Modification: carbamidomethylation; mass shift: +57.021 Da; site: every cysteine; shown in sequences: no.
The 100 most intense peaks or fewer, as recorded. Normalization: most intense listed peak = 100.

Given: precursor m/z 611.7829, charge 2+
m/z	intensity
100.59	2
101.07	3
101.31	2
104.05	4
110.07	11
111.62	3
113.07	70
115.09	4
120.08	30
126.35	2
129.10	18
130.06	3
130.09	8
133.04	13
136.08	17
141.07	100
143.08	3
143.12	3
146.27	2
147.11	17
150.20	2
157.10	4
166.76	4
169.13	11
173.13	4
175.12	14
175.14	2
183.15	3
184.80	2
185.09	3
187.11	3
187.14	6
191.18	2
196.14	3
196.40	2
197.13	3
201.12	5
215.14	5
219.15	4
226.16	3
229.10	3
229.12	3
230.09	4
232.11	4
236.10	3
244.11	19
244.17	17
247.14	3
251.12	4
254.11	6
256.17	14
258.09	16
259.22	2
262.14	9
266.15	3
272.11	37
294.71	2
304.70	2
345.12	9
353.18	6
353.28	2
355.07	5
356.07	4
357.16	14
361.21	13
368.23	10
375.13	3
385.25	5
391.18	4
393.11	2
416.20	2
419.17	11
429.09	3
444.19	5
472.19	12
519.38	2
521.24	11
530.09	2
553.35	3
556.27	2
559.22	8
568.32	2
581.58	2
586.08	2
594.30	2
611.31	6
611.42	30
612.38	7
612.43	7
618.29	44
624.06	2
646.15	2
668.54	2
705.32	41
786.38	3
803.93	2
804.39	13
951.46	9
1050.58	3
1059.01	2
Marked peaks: y1+ +K = 147.11, y2+ +D = 262.14, y3+ +V = 361.21, y4+ +C = 521.24, y5+ +P = 618.29, y6+ +S = 705.32, y7+ +V = 804.39, y8+ +F = 951.46, b1+ +[Carbamyl]-P = 141.07, b2+ +M = 272.11, b3+ +F = 419.17, y1-H2O+ = 129.10, y1-NH3+ = 130.09, y7-H2O+ = 786.38, a1+ = 113.07, a2+ = 244.11, a3+ = 391.18, int SP-CO = 157.10, int SP = 185.09, int VS = 187.11, int FV-CO = 219.15, int PC-CO = 230.09, int FV = 247.14, int PC = 258.09, int SPC = 345.12, int PCV = 357.16, int CVD = 375.13, int VSPC = 444.19, int PCVD = 472.19, imm(M) = 104.05, imm(F) = 120.08, imm(C(cam)) = 133.04
Plausible peptides:
* [Carbamyl]-PMFVSPCVDK - 0.99
Chemical formula: C53H83N13O16S2 | Matched intensity: 63% | Protein: Spliceosome associated factor 3, U4/U6 recycling protein (SART3, Q15020) | Protein's organism: Homo sapiens | Measured neutral mass: 1221.551 Da | Order not shown by the fragments: none

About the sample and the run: Species of origin: Homo sapiens. The sample: clinical group: histologically normal; time: adult; material: CD4+ T cells; extract: basic reversed-phase peptide fractionation; method: basic reversed-phase fractionation, LTQ Orbitrap Velos; fraction: 12. Cleavage enzyme: trypsin. These are HCD spectra.